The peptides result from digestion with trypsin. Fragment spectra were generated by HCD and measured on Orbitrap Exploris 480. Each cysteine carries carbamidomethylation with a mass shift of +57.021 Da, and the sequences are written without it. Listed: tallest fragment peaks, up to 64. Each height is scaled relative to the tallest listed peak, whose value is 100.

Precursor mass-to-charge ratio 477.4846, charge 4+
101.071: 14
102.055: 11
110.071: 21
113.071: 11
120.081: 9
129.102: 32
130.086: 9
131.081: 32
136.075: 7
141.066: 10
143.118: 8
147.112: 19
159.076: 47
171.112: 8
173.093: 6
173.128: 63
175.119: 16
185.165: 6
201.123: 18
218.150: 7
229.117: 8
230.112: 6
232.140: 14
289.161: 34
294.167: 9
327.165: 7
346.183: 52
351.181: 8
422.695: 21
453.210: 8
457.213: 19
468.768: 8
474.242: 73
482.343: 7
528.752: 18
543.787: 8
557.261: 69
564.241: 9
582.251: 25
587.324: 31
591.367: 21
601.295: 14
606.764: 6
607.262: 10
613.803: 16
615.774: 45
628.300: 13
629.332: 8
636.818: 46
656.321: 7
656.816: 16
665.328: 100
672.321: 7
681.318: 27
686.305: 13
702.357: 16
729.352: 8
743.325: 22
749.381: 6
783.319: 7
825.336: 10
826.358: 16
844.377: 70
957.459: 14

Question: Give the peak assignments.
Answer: 102.055 [immonium E], 110.071 [immonium H], 120.081 [immonium F], 175.119 [y1], 201.123 [a2], 229.117 [b2], 230.112 [y5³⁺], 289.161 [y2], 453.210 [b4], 528.752 [y8²⁺], 557.261 [y9²⁺], 564.241 [b5-H2O], 582.251 [b5], 601.295 [b11-H2O²⁺], 613.803 [y10²⁺], 681.318 [b6]

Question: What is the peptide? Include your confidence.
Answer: VEHSEVLGPDRHFDNR (99%)
Probably mixed in: TGADRDLDLQNGR/3 at m/z 477.57, with 159.076 [b2], 232.140 [y2], 346.183 [y3], 474.242 [y4], 587.324 [y5], 729.352 [b7], 844.377 [b8], 957.459 [b9]